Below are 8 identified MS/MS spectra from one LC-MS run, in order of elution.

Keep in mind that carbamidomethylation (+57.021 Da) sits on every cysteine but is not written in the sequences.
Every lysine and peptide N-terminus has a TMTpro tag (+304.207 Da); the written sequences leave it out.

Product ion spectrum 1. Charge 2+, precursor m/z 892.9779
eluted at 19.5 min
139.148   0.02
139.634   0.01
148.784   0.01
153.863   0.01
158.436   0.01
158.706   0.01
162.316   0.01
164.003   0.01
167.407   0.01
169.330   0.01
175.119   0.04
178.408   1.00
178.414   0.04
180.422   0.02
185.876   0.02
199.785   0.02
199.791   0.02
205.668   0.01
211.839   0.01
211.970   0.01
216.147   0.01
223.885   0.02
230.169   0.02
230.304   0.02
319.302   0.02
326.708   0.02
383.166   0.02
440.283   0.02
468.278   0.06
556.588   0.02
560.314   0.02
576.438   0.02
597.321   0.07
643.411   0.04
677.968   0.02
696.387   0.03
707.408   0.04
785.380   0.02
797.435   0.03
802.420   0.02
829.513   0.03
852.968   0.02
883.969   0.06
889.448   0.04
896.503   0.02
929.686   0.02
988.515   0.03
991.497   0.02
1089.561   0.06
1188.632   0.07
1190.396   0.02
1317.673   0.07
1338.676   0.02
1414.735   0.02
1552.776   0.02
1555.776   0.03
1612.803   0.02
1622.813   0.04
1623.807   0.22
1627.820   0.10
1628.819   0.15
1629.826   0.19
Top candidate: YEVTVSNQGQSLR 99%
Precursor neutral mass: 1783.941 Da
Peak identities:
139.148   0.02 [unassigned]
139.634   0.01 [unassigned]
148.784   0.01 [unassigned]
153.863   0.01 [unassigned]
158.436   0.01 [unassigned]
158.706   0.01 [unassigned]
162.316   0.01 [unassigned]
164.003   0.01 [unassigned]
167.407   0.01 [unassigned]
169.330   0.01 [unassigned]
175.119   0.04 [y_1]
178.408   1.00 [unassigned]
178.414   0.04 [unassigned]
180.422   0.02 [unassigned]
185.876   0.02 [unassigned]
199.785   0.02 [unassigned]
199.791   0.02 [unassigned]
205.668   0.01 [unassigned]
211.839   0.01 [unassigned]
211.970   0.01 [unassigned]
216.147   0.01 [unassigned]
223.885   0.02 [unassigned]
230.169   0.02 [unassigned]
230.304   0.02 [unassigned]
319.302   0.02 [unassigned]
326.708   0.02 [unassigned]
383.166   0.02 [unassigned]
440.283   0.02 [a_1]
468.278   0.06 [b_1]
556.588   0.02 [unassigned]
560.314   0.02 [y_5]
576.438   0.02 [unassigned]
597.321   0.07 [b_2]
643.411   0.04 [unassigned]
677.968   0.02 [unassigned]
696.387   0.03 [b_3]
707.408   0.04 [unassigned]
785.380   0.02 [unassigned]
797.435   0.03 [b_4]
802.420   0.02 [y_7]
829.513   0.03 [unassigned]
852.968   0.02 [unassigned]
883.969   0.06 [p-18(2+)]
889.448   0.04 [y_8]
896.503   0.02 [b_5]
929.686   0.02 [unassigned]
988.515   0.03 [y_9]
991.497   0.02 [unassigned]
1089.561   0.06 [y_10]
1188.632   0.07 [y_11]
1190.396   0.02 [unassigned]
1317.673   0.07 [y_12]
1338.676   0.02 [unassigned]
1414.735   0.02 [unassigned]
1552.776   0.02 [unassigned]
1555.776   0.03 [unassigned]
1612.803   0.02 [unassigned]
1622.813   0.04 [unassigned]
1623.807   0.22 [unassigned]
1627.820   0.10 [unassigned]
1628.819   0.15 [unassigned]
1629.826   0.19 [unassigned]

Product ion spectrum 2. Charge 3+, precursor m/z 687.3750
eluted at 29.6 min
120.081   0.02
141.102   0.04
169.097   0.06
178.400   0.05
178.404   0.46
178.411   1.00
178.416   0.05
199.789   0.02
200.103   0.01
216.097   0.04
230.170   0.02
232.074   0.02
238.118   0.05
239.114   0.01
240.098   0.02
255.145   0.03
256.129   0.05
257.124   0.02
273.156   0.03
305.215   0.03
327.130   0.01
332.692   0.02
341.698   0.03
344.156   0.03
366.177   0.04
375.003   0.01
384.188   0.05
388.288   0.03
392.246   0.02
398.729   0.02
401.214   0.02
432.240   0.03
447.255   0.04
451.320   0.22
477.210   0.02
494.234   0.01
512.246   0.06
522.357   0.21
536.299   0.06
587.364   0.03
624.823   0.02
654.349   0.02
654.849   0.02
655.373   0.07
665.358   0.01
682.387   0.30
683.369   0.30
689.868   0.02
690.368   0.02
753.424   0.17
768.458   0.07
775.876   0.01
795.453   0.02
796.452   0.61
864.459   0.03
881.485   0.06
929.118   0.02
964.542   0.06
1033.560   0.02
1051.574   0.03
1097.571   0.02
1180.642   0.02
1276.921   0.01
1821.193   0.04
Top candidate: SSGFLPASQQACAK 99%
Precursor neutral mass: 2059.103 Da
Peak identities:
120.081   0.02 [F immonium]
141.102   0.04 [internal PA-28]
169.097   0.06 [internal PA]
178.400   0.05 [unassigned]
178.404   0.46 [unassigned]
178.411   1.00 [unassigned]
178.416   0.05 [unassigned]
199.789   0.02 [unassigned]
200.103   0.01 [internal QA]
216.097   0.04 [internal SQ]
230.170   0.02 [unassigned]
232.074   0.02 [internal AC]
238.118   0.05 [internal PAS-18]
239.114   0.01 [unassigned]
240.098   0.02 [unassigned]
255.145   0.03 [unassigned]
256.129   0.05 [internal PAS]
257.124   0.02 [internal QQ]
273.156   0.03 [unassigned]
305.215   0.03 [tag ion]
327.130   0.01 [unassigned]
332.692   0.02 [unassigned]
341.698   0.03 [y_3(2+)]
344.156   0.03 [internal SQQ]
366.177   0.04 [unassigned]
375.003   0.01 [unassigned]
384.188   0.05 [internal PASQ]
388.288   0.03 [unassigned]
392.246   0.02 [b_1]
398.729   0.02 [unassigned]
401.214   0.02 [unassigned]
432.240   0.03 [unassigned]
447.255   0.04 [unassigned]
451.320   0.22 [y_1]
477.210   0.02 [unassigned]
494.234   0.01 [unassigned]
512.246   0.06 [internal PASQQ]
522.357   0.21 [y_2]
536.299   0.06 [b_3]
587.364   0.03 [unassigned]
624.823   0.02 [unassigned]
654.349   0.02 [unassigned]
654.849   0.02 [unassigned]
655.373   0.07 [a_4]
665.358   0.01 [b_4-18]
682.387   0.30 [y_3]
683.369   0.30 [b_4]
689.868   0.02 [unassigned]
690.368   0.02 [unassigned]
753.424   0.17 [y_4]
768.458   0.07 [a_5]
775.876   0.01 [unassigned]
795.453   0.02 [unassigned]
796.452   0.61 [b_5]
864.459   0.03 [y_5-17]
881.485   0.06 [y_5]
929.118   0.02 [unassigned]
964.542   0.06 [b_7]
1033.560   0.02 [b_8-18]
1051.574   0.03 [b_8]
1097.571   0.02 [unassigned]
1180.642   0.02 [unassigned]
1276.921   0.01 [unassigned]
1821.193   0.04 [unassigned]

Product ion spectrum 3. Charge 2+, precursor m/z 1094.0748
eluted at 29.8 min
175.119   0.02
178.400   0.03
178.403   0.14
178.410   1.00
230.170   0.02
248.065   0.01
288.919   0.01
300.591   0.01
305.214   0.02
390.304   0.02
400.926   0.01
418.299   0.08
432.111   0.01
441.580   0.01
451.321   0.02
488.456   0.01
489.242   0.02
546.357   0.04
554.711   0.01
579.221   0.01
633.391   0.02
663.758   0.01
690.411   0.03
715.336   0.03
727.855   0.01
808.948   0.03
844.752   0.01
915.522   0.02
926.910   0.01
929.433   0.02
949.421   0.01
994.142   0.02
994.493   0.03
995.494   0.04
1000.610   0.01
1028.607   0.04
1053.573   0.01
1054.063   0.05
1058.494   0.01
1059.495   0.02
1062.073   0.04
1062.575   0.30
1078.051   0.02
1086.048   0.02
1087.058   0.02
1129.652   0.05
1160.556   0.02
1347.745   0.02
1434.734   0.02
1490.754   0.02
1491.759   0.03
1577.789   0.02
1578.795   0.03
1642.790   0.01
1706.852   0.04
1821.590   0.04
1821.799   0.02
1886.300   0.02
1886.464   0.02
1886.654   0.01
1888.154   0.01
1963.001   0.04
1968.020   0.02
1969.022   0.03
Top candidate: IQSGPQITPVM[Oxidation]PENAER 90%
Precursor neutral mass: 2186.135 Da
Peak identities:
175.119   0.02 [y_1]
178.400   0.03 [unassigned]
178.403   0.14 [unassigned]
178.410   1.00 [unassigned]
230.170   0.02 [unassigned]
248.065   0.01 [unassigned]
288.919   0.01 [unassigned]
300.591   0.01 [unassigned]
305.214   0.02 [tag ion]
390.304   0.02 [a_1]
400.926   0.01 [unassigned]
418.299   0.08 [b_1]
432.111   0.01 [unassigned]
441.580   0.01 [unassigned]
451.321   0.02 [unassigned]
488.456   0.01 [unassigned]
489.242   0.02 [y_4]
546.357   0.04 [b_2]
554.711   0.01 [unassigned]
579.221   0.01 [unassigned]
633.391   0.02 [b_3]
663.758   0.01 [unassigned]
690.411   0.03 [b_4]
715.336   0.03 [y_6]
727.855   0.01 [unassigned]
808.948   0.03 [unassigned]
844.752   0.01 [unassigned]
915.522   0.02 [b_6]
926.910   0.01 [unassigned]
929.433   0.02 [unassigned]
949.421   0.01 [unassigned]
994.142   0.02 [unassigned]
994.493   0.03 [y_9-64]
995.494   0.04 [y_9-64 iso1]
1000.610   0.01 [a_7]
1028.607   0.04 [b_7]
1053.573   0.01 [unassigned]
1054.063   0.05 [unassigned]
1058.494   0.01 [y_9]
1059.495   0.02 [unassigned]
1062.073   0.04 [p-64(2+)]
1062.575   0.30 [unassigned]
1078.051   0.02 [unassigned]
1086.048   0.02 [unassigned]
1087.058   0.02 [unassigned]
1129.652   0.05 [b_8]
1160.556   0.02 [unassigned]
1347.745   0.02 [unassigned]
1434.734   0.02 [unassigned]
1490.754   0.02 [y_14-64]
1491.759   0.03 [unassigned]
1577.789   0.02 [y_15-64]
1578.795   0.03 [y_15-64 iso1]
1642.790   0.01 [unassigned]
1706.852   0.04 [unassigned]
1821.590   0.04 [unassigned]
1821.799   0.02 [unassigned]
1886.300   0.02 [unassigned]
1886.464   0.02 [unassigned]
1886.654   0.01 [unassigned]
1888.154   0.01 [unassigned]
1963.001   0.04 [unassigned]
1968.020   0.02 [unassigned]
1969.022   0.03 [unassigned]

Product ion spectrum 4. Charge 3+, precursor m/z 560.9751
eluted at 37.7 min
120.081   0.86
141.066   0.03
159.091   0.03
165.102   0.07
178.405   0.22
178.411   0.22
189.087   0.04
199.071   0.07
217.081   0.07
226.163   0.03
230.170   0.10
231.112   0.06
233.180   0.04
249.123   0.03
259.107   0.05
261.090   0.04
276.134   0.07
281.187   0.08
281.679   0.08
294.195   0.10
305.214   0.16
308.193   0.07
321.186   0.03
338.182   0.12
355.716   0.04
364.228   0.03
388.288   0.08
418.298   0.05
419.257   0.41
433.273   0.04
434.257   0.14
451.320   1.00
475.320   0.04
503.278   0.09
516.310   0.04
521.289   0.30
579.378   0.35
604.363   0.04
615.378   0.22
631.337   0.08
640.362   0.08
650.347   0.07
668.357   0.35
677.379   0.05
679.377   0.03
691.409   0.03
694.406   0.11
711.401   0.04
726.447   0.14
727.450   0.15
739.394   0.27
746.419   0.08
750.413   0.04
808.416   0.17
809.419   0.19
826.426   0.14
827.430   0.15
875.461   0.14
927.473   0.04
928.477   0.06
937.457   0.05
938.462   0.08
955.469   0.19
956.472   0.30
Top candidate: ESFASEFQK 99%
Precursor neutral mass: 1679.903 Da
Peak identities:
120.081   0.86 [F immonium]
141.066   0.03 [unassigned]
159.091   0.03 [unassigned]
165.102   0.07 [unassigned]
178.405   0.22 [unassigned]
178.411   0.22 [unassigned]
189.087   0.04 [internal SE-28]
199.071   0.07 [internal SE-18]
217.081   0.07 [internal SE]
226.163   0.03 [y_1(2+)]
230.170   0.10 [unassigned]
231.112   0.06 [unassigned]
233.180   0.04 [unassigned]
249.123   0.03 [unassigned]
259.107   0.05 [unassigned]
261.090   0.04 [unassigned]
276.134   0.07 [internal FQ]
281.187   0.08 [unassigned]
281.679   0.08 [y_2-17(2+)]
294.195   0.10 [unassigned]
305.214   0.16 [tag ion]
308.193   0.07 [unassigned]
321.186   0.03 [unassigned]
338.182   0.12 [unassigned]
355.716   0.04 [unassigned]
364.228   0.03 [unassigned]
388.288   0.08 [unassigned]
418.298   0.05 [unassigned]
419.257   0.41 [unassigned]
433.273   0.04 [unassigned]
434.257   0.14 [b_1]
451.320   1.00 [y_1]
475.320   0.04 [unassigned]
503.278   0.09 [b_2-18]
516.310   0.04 [unassigned]
521.289   0.30 [b_2]
579.378   0.35 [y_2]
604.363   0.04 [unassigned]
615.378   0.22 [unassigned]
631.337   0.08 [unassigned]
640.362   0.08 [a_3]
650.347   0.07 [b_3-18]
668.357   0.35 [b_3]
677.379   0.05 [unassigned]
679.377   0.03 [unassigned]
691.409   0.03 [unassigned]
694.406   0.11 [unassigned]
711.401   0.04 [a_4]
726.447   0.14 [y_3]
727.450   0.15 [unassigned]
739.394   0.27 [b_4]
746.419   0.08 [unassigned]
750.413   0.04 [unassigned]
808.416   0.17 [b_5-18]
809.419   0.19 [unassigned]
826.426   0.14 [b_5]
827.430   0.15 [unassigned]
875.461   0.14 [unassigned]
927.473   0.04 [a_6]
928.477   0.06 [unassigned]
937.457   0.05 [b_6-18]
938.462   0.08 [unassigned]
955.469   0.19 [b_6]
956.472   0.30 [unassigned]

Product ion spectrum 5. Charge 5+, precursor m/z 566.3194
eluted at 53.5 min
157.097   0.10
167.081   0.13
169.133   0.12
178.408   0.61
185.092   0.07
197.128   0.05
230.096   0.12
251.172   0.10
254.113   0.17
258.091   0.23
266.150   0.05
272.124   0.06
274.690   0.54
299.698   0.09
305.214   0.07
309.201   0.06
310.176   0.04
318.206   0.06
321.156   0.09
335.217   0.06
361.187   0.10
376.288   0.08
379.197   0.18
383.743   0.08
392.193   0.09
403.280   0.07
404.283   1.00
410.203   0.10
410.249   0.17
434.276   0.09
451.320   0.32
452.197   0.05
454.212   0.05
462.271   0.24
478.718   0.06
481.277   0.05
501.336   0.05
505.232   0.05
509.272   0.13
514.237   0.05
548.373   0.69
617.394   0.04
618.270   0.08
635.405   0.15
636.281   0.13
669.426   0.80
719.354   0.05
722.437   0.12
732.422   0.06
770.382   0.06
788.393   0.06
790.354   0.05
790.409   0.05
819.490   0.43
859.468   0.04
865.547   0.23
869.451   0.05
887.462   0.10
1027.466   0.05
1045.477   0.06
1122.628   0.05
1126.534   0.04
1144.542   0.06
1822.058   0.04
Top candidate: VPPAPVPCPPPSPGPSAVPSSPK 90%
Precursor neutral mass: 2826.561 Da
Peak identities:
157.097   0.10 [internal PS-28]
167.081   0.13 [internal PS-18]
169.133   0.12 [internal PV-28]
178.408   0.61 [unassigned]
185.092   0.07 [internal PS]
197.128   0.05 [internal PV]
230.096   0.12 [internal PC-28]
251.172   0.10 [unassigned]
254.113   0.17 [internal PSS-18]
258.091   0.23 [internal PC]
266.150   0.05 [internal PPA]
272.124   0.06 [internal PSS]
274.690   0.54 [y_2(2+)]
299.698   0.09 [unassigned]
305.214   0.07 [tag ion]
309.201   0.06 [y_3-18(2+)]
310.176   0.04 [unassigned]
318.206   0.06 [y_3(2+)]
321.156   0.09 [unassigned]
335.217   0.06 [unassigned]
361.187   0.10 [unassigned]
376.288   0.08 [a_1]
379.197   0.18 [internal PPPS]
383.743   0.08 [unassigned]
392.193   0.09 [unassigned]
403.280   0.07 [unassigned]
404.283   1.00 [b_1]
410.203   0.10 [internal PGPSA]
410.249   0.17 [y_5(2+)]
434.276   0.09 [unassigned]
451.320   0.32 [y_1]
452.197   0.05 [internal PCPP]
454.212   0.05 [internal PVPC]
462.271   0.24 [internal PPAPV]
478.718   0.06 [unassigned]
481.277   0.05 [unassigned]
501.336   0.05 [b_2]
505.232   0.05 [unassigned]
509.272   0.13 [internal PGPSAV]
514.237   0.05 [unassigned]
548.373   0.69 [y_2]
617.394   0.04 [y_3-18]
618.270   0.08 [unassigned]
635.405   0.15 [y_3]
636.281   0.13 [internal PCPPPS]
669.426   0.80 [b_4]
719.354   0.05 [unassigned]
722.437   0.12 [y_4]
732.422   0.06 [unassigned]
770.382   0.06 [unassigned]
788.393   0.06 [unassigned]
790.354   0.05 [unassigned]
790.409   0.05 [unassigned]
819.490   0.43 [y_5]
859.468   0.04 [unassigned]
865.547   0.23 [b_6]
869.451   0.05 [unassigned]
887.462   0.10 [unassigned]
1027.466   0.05 [unassigned]
1045.477   0.06 [unassigned]
1122.628   0.05 [b_8]
1126.534   0.04 [unassigned]
1144.542   0.06 [unassigned]
1822.058   0.04 [unassigned]

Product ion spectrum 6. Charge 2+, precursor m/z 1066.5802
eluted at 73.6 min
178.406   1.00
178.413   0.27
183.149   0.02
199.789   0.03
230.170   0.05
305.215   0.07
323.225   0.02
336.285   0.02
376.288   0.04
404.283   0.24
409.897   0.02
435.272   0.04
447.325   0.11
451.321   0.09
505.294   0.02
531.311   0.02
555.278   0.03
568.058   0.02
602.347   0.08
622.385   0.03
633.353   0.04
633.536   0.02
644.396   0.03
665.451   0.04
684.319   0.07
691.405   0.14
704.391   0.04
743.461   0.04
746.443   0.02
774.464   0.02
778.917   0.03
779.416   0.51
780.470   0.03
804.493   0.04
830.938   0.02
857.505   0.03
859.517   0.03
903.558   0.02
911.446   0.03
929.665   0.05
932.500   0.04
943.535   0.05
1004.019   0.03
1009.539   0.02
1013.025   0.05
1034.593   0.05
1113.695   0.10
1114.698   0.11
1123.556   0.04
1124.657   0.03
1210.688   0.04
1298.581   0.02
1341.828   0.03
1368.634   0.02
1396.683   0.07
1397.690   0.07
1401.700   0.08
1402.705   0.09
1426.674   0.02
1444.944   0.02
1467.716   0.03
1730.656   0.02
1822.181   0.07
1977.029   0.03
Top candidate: AEGAALDCFEVTLK 90%
Precursor neutral mass: 2131.146 Da
Peak identities:
178.406   1.00 [unassigned]
178.413   0.27 [unassigned]
183.149   0.02 [unassigned]
199.789   0.03 [unassigned]
230.170   0.05 [unassigned]
305.215   0.07 [tag ion]
323.225   0.02 [unassigned]
336.285   0.02 [unassigned]
376.288   0.04 [unassigned]
404.283   0.24 [unassigned]
409.897   0.02 [unassigned]
435.272   0.04 [unassigned]
447.325   0.11 [unassigned]
451.321   0.09 [y_1]
505.294   0.02 [b_2]
531.311   0.02 [unassigned]
555.278   0.03 [unassigned]
568.058   0.02 [unassigned]
602.347   0.08 [unassigned]
622.385   0.03 [unassigned]
633.353   0.04 [b_4]
633.536   0.02 [unassigned]
644.396   0.03 [unassigned]
665.451   0.04 [y_3]
684.319   0.07 [unassigned]
691.405   0.14 [unassigned]
704.391   0.04 [b_5]
743.461   0.04 [unassigned]
746.443   0.02 [unassigned]
774.464   0.02 [unassigned]
778.917   0.03 [unassigned]
779.416   0.51 [unassigned]
780.470   0.03 [unassigned]
804.493   0.04 [unassigned]
830.938   0.02 [unassigned]
857.505   0.03 [unassigned]
859.517   0.03 [unassigned]
903.558   0.02 [unassigned]
911.446   0.03 [unassigned]
929.665   0.05 [unassigned]
932.500   0.04 [b_7]
943.535   0.05 [unassigned]
1004.019   0.03 [unassigned]
1009.539   0.02 [unassigned]
1013.025   0.05 [unassigned]
1034.593   0.05 [unassigned]
1113.695   0.10 [unassigned]
1114.698   0.11 [unassigned]
1123.556   0.04 [unassigned]
1124.657   0.03 [unassigned]
1210.688   0.04 [unassigned]
1298.581   0.02 [unassigned]
1341.828   0.03 [unassigned]
1368.634   0.02 [b_10]
1396.683   0.07 [unassigned]
1397.690   0.07 [unassigned]
1401.700   0.08 [unassigned]
1402.705   0.09 [unassigned]
1426.674   0.02 [unassigned]
1444.944   0.02 [unassigned]
1467.716   0.03 [b_11]
1730.656   0.02 [unassigned]
1822.181   0.07 [unassigned]
1977.029   0.03 [unassigned]

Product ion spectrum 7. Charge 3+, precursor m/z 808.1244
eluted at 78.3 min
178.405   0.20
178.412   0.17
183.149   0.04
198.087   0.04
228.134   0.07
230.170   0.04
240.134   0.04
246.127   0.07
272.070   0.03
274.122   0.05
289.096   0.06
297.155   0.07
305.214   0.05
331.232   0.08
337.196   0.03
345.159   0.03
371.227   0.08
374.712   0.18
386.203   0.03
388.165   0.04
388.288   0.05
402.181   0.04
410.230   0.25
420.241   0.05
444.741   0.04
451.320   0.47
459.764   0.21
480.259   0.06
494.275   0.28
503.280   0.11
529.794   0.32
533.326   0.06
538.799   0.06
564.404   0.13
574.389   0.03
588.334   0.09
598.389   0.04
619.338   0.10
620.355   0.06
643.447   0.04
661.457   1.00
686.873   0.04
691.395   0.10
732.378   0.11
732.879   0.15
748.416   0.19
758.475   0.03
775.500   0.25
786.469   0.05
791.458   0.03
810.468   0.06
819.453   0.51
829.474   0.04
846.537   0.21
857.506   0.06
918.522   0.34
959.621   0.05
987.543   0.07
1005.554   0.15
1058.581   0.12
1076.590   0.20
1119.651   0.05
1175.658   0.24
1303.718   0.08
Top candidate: DLSAGAVSAVQCIANPIK 99%
Precursor neutral mass: 2421.351 Da
Peak identities:
178.405   0.20 [unassigned]
178.412   0.17 [unassigned]
183.149   0.04 [unassigned]
198.087   0.04 [unassigned]
228.134   0.07 [internal VQ]
230.170   0.04 [unassigned]
240.134   0.04 [unassigned]
246.127   0.07 [internal CI-28]
272.070   0.03 [unassigned]
274.122   0.05 [internal CI]
289.096   0.06 [internal QC]
297.155   0.07 [unassigned]
305.214   0.05 [tag ion]
331.232   0.08 [y_3(2+)]
337.196   0.03 [unassigned]
345.159   0.03 [internal CIA]
371.227   0.08 [unassigned]
374.712   0.18 [unassigned]
386.203   0.03 [internal SAVQ]
388.165   0.04 [internal VQC]
388.288   0.05 [unassigned]
402.181   0.04 [internal QCI]
410.230   0.25 [unassigned]
420.241   0.05 [b_1]
444.741   0.04 [unassigned]
451.320   0.47 [y_1]
459.764   0.21 [unassigned]
480.259   0.06 [unassigned]
494.275   0.28 [unassigned]
503.280   0.11 [unassigned]
529.794   0.32 [unassigned]
533.326   0.06 [b_2]
538.799   0.06 [unassigned]
564.404   0.13 [y_2]
574.389   0.03 [unassigned]
588.334   0.09 [unassigned]
598.389   0.04 [unassigned]
619.338   0.10 [unassigned]
620.355   0.06 [b_3]
643.447   0.04 [y_3-18]
661.457   1.00 [y_3]
686.873   0.04 [unassigned]
691.395   0.10 [b_4]
732.378   0.11 [unassigned]
732.879   0.15 [unassigned]
748.416   0.19 [b_5]
758.475   0.03 [y_4-17]
775.500   0.25 [y_4]
786.469   0.05 [unassigned]
791.458   0.03 [a_6]
810.468   0.06 [unassigned]
819.453   0.51 [b_6]
829.474   0.04 [y_13-17(2+)]
846.537   0.21 [y_5]
857.506   0.06 [unassigned]
918.522   0.34 [b_7]
959.621   0.05 [y_6]
987.543   0.07 [b_8-18]
1005.554   0.15 [b_8]
1058.581   0.12 [b_9-18]
1076.590   0.20 [b_9]
1119.651   0.05 [y_7]
1175.658   0.24 [b_10]
1303.718   0.08 [b_11]

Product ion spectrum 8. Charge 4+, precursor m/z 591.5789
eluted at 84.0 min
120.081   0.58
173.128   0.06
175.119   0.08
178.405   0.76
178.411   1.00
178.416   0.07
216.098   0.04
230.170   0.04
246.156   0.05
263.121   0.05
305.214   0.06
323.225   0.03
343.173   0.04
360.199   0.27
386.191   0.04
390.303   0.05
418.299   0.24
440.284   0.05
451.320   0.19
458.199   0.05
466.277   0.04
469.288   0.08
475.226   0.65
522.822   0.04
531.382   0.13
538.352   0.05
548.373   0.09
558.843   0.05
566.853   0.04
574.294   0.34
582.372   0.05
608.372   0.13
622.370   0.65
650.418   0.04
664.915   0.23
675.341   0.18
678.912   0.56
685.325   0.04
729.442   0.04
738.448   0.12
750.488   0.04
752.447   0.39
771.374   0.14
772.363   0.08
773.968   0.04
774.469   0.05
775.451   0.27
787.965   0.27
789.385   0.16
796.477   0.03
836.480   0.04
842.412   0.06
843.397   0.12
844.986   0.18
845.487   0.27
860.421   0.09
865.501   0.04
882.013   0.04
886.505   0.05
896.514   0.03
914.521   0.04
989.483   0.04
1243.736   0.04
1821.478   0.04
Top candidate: IIEDLRAQIFANTVDNAR 98%
Precursor neutral mass: 2362.286 Da
Peak identities:
120.081   0.58 [F immonium]
173.128   0.06 [unassigned]
175.119   0.08 [y_1]
178.405   0.76 [unassigned]
178.411   1.00 [unassigned]
178.416   0.07 [unassigned]
216.098   0.04 [internal NT]
230.170   0.04 [unassigned]
246.156   0.05 [y_2]
263.121   0.05 [unassigned]
305.214   0.06 [tag ion]
323.225   0.03 [unassigned]
343.173   0.04 [y_3-17]
360.199   0.27 [y_3]
386.191   0.04 [y_7-18(2+)]
390.303   0.05 [a_1]
418.299   0.24 [b_1]
440.284   0.05 [unassigned]
451.320   0.19 [unassigned]
458.199   0.05 [y_4-17]
466.277   0.04 [unassigned]
469.288   0.08 [internal LRAQ]
475.226   0.65 [y_4]
522.822   0.04 [b_6(2+)]
531.382   0.13 [b_2]
538.352   0.05 [unassigned]
548.373   0.09 [unassigned]
558.843   0.05 [unassigned]
566.853   0.04 [unassigned]
574.294   0.34 [y_5]
582.372   0.05 [unassigned]
608.372   0.13 [unassigned]
622.370   0.65 [b_8(2+)]
650.418   0.04 [unassigned]
664.915   0.23 [unassigned]
675.341   0.18 [y_6]
678.912   0.56 [b_9(2+)]
685.325   0.04 [unassigned]
729.442   0.04 [unassigned]
738.448   0.12 [unassigned]
750.488   0.04 [unassigned]
752.447   0.39 [b_10(2+)]
771.374   0.14 [y_7-18]
772.363   0.08 [y_7-17]
773.968   0.04 [unassigned]
774.469   0.05 [unassigned]
775.451   0.27 [b_4]
787.965   0.27 [b_11(2+)]
789.385   0.16 [y_7]
796.477   0.03 [unassigned]
836.480   0.04 [b_12-17(2+)]
842.412   0.06 [y_8-18]
843.397   0.12 [y_8-17]
844.986   0.18 [b_12(2+)]
845.487   0.27 [b_12(2+) iso1]
860.421   0.09 [y_8]
865.501   0.04 [unassigned]
882.013   0.04 [unassigned]
886.505   0.05 [b_13-18(2+)]
896.514   0.03 [unassigned]
914.521   0.04 [unassigned]
989.483   0.04 [y_9-18]
1243.736   0.04 [b_8]
1821.478   0.04 [unassigned]

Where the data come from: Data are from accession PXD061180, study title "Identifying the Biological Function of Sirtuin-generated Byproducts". Taxon: Homo sapiens. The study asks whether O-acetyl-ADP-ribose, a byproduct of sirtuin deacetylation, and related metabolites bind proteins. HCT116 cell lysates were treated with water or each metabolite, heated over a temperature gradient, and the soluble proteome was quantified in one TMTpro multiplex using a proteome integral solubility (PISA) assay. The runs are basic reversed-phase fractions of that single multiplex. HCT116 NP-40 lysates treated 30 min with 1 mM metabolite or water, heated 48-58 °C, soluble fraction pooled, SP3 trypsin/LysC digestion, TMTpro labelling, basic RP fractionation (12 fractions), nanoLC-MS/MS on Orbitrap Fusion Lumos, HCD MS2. Recorded for this sample: strain: HCT116; material: cell lysate; extract: soluble fraction after 48-58 °C heat gradient; multiplexed treatments: water control, O-acetyl-ADP-ribose, ADP-ribose, nicotinamide, NAD, AMP (1 mM each). The digestion used trypsin. Instrument: Orbitrap Fusion Lumos (fragmentation by HCD).